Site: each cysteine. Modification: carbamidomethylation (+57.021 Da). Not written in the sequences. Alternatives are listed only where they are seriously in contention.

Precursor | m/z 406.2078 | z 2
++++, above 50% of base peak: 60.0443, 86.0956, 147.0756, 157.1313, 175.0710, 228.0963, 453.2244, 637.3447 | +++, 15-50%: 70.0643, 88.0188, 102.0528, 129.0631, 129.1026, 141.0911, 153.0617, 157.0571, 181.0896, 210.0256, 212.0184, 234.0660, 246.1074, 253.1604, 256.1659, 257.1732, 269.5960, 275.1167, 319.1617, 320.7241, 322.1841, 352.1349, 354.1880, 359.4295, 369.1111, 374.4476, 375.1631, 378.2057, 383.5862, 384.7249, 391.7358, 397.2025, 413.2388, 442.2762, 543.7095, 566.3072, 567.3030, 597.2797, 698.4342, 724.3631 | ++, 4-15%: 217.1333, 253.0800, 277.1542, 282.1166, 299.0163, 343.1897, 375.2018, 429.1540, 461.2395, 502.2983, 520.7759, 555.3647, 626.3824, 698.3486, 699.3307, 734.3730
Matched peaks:
322.1841,y2
453.2244,y3
566.3072,y4
637.3447,y5
175.0710,b2
246.1074,b3
157.0571,b2-H2O
228.0963,b3-H2O
60.0443,a1
147.0756,a2
397.2025,prec-H2O++
86.0956,imm L/I
Suggested sequence: SSALMFR, good
Chemical formula: C35H58N10O10S | Precursor mass error: -5.9 ppm | Explained intensity: 36% | Bond coverage: 4 of 6 | Protein match: Outer envelope pore protein 37 (L484_020346, W9RFB9) | Position in protein: 320-326 | Precursor neutral mass: 810.401 Da

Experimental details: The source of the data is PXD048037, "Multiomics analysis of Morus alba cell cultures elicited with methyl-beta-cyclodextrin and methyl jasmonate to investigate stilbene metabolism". The analysed material came from Morus alba. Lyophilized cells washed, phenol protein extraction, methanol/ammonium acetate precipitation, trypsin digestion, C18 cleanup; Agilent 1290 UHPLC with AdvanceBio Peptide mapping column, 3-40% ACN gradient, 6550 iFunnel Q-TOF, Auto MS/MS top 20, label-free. Conditions of this sample: material: suspension culture cells; extract: total protein, phenol extraction, tryptic digest. enzyme=trypsin. Mass spectrometer 6550 iFunnel Q-TOF LC/MS, fragmentation CID.